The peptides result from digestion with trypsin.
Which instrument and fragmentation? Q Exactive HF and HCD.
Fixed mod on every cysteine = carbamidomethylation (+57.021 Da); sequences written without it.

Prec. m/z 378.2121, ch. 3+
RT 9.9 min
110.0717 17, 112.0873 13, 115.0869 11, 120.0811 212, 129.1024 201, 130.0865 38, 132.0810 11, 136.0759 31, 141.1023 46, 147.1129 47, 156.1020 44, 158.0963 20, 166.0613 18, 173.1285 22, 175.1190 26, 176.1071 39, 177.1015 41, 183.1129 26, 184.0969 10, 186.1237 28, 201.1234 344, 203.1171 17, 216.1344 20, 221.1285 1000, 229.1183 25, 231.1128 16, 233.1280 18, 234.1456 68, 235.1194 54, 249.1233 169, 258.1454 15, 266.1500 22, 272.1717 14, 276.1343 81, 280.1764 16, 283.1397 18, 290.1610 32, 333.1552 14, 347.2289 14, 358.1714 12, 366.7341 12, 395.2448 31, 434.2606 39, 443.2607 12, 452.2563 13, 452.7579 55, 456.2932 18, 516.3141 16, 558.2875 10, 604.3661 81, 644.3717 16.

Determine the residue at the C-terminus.
Residue: lysine (K).

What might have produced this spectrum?
#1 DIDGKGISLSK - 99%

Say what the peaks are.
129.1024 [y1-H2O]; 130.0865 [y1-NH3]; 147.1129 [y1]; 201.1234 [a2]; 216.1344 [y2-H2O]; 229.1183 [b2]; 234.1456 [y2]; 258.1454 [internal GIS]; 347.2289 [y3]; 358.1714 [internal DGKG]; 366.7341 [y7^2+]; 395.2448 [y8^2+]; 434.2606 [y4]; 452.7579 [y9^2+]; 604.3661 [y6]

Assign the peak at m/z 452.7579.
That peak, m/z 452.7579, is y9^2+: the last 9 residues (DGKGISLSK), charge 2+.